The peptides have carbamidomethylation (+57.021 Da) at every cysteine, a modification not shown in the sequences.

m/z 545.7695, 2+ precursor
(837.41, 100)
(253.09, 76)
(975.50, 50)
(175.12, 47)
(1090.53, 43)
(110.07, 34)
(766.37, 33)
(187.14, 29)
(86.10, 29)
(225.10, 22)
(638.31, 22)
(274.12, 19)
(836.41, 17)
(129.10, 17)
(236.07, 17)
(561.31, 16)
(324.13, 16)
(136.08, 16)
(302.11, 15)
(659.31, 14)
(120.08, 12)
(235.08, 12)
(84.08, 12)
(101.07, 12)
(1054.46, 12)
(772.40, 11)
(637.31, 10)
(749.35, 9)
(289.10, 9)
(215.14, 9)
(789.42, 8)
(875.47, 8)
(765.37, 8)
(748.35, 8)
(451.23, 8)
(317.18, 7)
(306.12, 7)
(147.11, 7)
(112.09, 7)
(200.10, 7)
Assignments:
ion	m/z
y1	175.12
y4	561.31
y6	789.42
y7	975.50
b2	302.11
y5-17	659.31
y6-17	772.40
a2	274.12
p	1090.53
L/I immonium	86.10
R-17 immonium	112.09
Potential peptides:
1. DWIDETRR, secure, 98%
Modified residues: none
Calculated monoisotopic mass: 1089.5203 Da
Error: +3.8 ppm
Bond coverage: 4 of 7
From protein: FprA family A-type flavoprotein (FUT82_13570, A0A0B7GWN0)
Position in protein: 189-196
Stretches of unproven order: I3-D4, E5-R7
Another precursor seems to contribute: DHAQWFER (2+), giving b2 253.09, b3 324.13, y3 451.23, y4 637.31, y5 765.37, y6 836.41

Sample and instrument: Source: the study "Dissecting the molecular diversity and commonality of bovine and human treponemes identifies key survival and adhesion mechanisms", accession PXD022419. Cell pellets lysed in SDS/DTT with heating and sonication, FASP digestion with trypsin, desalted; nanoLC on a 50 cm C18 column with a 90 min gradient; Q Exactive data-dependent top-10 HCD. Recorded for this sample: organism: Treponema phagedenis; material: cell pellet. Digest: trypsin. The measurements were made on Q Exactive.